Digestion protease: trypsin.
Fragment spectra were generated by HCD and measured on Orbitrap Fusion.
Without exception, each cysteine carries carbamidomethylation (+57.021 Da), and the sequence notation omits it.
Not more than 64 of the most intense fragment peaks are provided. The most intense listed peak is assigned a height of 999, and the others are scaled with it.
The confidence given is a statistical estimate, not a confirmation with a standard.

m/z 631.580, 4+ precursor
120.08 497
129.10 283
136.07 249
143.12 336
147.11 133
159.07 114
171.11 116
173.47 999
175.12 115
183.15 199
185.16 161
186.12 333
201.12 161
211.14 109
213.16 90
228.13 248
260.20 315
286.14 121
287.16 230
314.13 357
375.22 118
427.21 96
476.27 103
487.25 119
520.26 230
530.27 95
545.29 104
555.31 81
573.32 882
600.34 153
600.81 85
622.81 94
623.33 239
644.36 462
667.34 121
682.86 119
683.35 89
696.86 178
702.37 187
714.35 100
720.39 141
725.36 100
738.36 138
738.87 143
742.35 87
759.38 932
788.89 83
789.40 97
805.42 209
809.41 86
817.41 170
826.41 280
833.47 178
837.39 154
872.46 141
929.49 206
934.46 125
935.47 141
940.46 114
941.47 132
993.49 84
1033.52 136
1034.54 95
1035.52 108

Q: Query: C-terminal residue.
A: It is lysine (K).

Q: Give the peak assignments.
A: 147.11 is y1 +K, 260.20 is y2 +L, 375.22 is y3 +D, 476.27 is y4 +T, 573.32 is y5 +P, 287.16 is y5++, 644.36 is y6 +A, 759.38 is y7 +D, 872.46 is y8 +L, 929.49 is y9 +G, 186.12 is b2 +KG, 487.25 is b5 +DVS, 702.37 is b7 +SK, 623.33 is b12++, 696.86 is b13++ +F, 826.41 is b16++ +TTG, 940.46 is b18++ +LD, 683.35 is b20+++ +AP, 129.10 is y1-H2O, 555.31 is y5-H2O, 742.35 is y7-NH3, 738.87 is b14-NH3++, 788.89 is b15-H2O++, 817.41 is b16-H2O++, 143.12 is int(GL-CO), 159.07 is int(TG), 171.11 is int(GL), 183.15 is int(PI-CO), 211.14 is int(PI), 286.14 is int(GLD), 314.13 is int(PTD), 427.21 is int(PTDL), 120.08 is immonium F

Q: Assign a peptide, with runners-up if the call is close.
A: KGDVSSKPIFEGFTTGLDAPTDLK (prob. 99%)

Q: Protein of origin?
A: Tenascin (H4Q32_003375, A0ABQ8MQB5), residues 850 to 873 (other genes whose proteins hold it: 2).

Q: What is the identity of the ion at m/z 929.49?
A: The ion observed at m/z 929.49 is y9. It represents the last 9 residues (GLDAPTDLK), charge 1+.